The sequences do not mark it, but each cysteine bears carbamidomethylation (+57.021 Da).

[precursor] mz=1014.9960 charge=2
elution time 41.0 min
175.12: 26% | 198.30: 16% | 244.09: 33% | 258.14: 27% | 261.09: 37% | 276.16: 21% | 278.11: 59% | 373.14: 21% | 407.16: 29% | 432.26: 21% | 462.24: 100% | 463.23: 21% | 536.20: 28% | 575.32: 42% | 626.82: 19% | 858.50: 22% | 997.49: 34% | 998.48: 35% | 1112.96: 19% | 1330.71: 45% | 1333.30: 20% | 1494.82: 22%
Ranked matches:
1. YNEEYLNNMGLLIWEK, probability 0.99
Modifications: none
Calculated monoisotopic mass: 2027.9663 Da
Mass error: +5.5 ppm
Intensity explained: 57%
Bond coverage: 6 of 15
Stretches of unproven order: Y1-N2, Y5-L12, E15-K16
Annotation:
mz,ion
244.09,int(NE)
258.14,y2-H2O
261.09,b2-NH3
276.16,y2
278.11,b2
373.14,int(NEE)
407.16,b3
462.24,y3
536.20,b4
575.32,y4

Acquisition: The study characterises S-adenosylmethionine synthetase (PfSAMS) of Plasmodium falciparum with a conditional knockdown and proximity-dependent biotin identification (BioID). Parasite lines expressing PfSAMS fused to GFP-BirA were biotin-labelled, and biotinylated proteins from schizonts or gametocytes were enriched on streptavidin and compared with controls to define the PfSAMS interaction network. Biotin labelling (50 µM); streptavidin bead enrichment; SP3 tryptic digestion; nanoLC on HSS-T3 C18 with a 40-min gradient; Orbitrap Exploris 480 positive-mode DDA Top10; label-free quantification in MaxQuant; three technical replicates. Recorded for this sample: organism: Plasmodium falciparum; strain: NF54; extract: streptavidin pull-down of biotinylated proteins; method: nanoLC-MS/MS Orbitrap Exploris 480 DDA positive mode. Protease for the digest: trypsin. Ion dissociation was performed by HCD.